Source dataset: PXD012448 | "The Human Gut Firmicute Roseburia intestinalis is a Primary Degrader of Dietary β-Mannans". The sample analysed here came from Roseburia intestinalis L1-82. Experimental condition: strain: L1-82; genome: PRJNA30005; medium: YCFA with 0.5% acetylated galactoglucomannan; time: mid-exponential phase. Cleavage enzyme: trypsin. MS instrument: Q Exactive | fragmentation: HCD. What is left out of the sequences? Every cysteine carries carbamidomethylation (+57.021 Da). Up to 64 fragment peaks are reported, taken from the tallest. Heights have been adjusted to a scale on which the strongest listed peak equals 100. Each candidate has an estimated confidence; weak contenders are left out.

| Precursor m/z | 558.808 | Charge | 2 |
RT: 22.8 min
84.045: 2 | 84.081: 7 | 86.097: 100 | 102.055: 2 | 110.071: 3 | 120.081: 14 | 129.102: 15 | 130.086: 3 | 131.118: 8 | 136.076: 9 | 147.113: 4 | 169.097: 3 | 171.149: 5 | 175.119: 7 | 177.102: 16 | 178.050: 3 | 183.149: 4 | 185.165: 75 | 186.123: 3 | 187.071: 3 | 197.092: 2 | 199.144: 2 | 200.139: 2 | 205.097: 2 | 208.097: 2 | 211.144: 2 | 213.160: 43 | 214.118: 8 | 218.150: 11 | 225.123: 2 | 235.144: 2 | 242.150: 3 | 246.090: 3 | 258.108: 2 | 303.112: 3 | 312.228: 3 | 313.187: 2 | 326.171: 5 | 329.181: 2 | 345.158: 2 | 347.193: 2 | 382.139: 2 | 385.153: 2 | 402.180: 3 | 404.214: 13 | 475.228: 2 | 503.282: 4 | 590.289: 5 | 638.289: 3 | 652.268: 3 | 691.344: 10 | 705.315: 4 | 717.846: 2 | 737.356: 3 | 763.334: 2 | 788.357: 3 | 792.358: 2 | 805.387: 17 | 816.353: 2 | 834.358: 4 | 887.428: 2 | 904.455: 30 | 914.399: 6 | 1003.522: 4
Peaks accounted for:
147.113 y1
218.150 y2
347.193 y3
404.214 y4
503.282 y5
691.344 y7
805.387 y8
904.455 y9
1003.522 y10
213.160 b2
312.228 b3
129.102 y1-H2O
130.086 y1-NH3
200.139 y2-H2O
329.181 y3-H2O
788.357 y8-NH3
887.428 y9-NH3
185.165 a2
171.149 VV-CO internal
186.123 VN-CO internal
187.071 GE internal
199.144 VV internal
214.118 VN internal
246.090 NM internal
258.108 GEA internal
303.112 NMG internal
313.187 VVN internal
345.158 VNM internal
402.180 VNMG internal
84.045 imm. E-H2O
84.081 imm. K-NH3
86.097 imm. L/I
102.055 imm. E
Likeliest peptide: IVVNMGVGEAK
Reliability: 0.99
Other candidates: nothing close
Mods: none; Monoisotopic mass: 1115.6009 Da; Source protein: Large ribosomal subunit protein uL5 (rplE, C7GCZ3); Measured neutral mass: 1115.601 Da; Stretches of unproven order: M5-G6